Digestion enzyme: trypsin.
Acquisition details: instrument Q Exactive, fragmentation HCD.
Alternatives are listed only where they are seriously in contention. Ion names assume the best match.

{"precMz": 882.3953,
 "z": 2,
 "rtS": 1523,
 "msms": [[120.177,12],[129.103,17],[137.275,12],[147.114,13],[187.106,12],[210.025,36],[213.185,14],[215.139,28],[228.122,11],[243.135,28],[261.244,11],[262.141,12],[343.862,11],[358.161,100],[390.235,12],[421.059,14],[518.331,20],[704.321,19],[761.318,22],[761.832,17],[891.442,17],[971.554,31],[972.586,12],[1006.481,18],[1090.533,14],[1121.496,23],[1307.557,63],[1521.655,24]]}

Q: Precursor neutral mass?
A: The neutral mass is 1762.776 Da, from (m/z − 1.00728) × 2.

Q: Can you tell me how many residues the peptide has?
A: Number of residues: 15.

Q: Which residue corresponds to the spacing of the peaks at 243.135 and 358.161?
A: Difference 115.026, in line with aspartate (D) (residue mass 115.027).

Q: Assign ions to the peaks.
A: {"147.114": "y1 +K", "262.141": "y2 +D", "390.235": "y3 +K", "518.331": "y4 +K", "891.442": "y7 +EED", "1006.481": "y8 +D", "1121.496": "y9 +D", "1307.557": "y11 +GE", "1521.655": "y13 +DV", "243.135": "b2 +IE", "358.161": "b3 +D", "129.103": "y1-H2O", "215.139": "a2"}

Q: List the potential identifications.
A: IEDVGEDDEEDKKDK
Estimated confidence: high
Not ruled out: -

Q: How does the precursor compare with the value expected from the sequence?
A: The mass error is +0.9 ppm, as the calculated m/z is 882.3945.

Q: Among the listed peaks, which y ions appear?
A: y1, y2, y3, y4, y7, y8, y9, y11 and y13.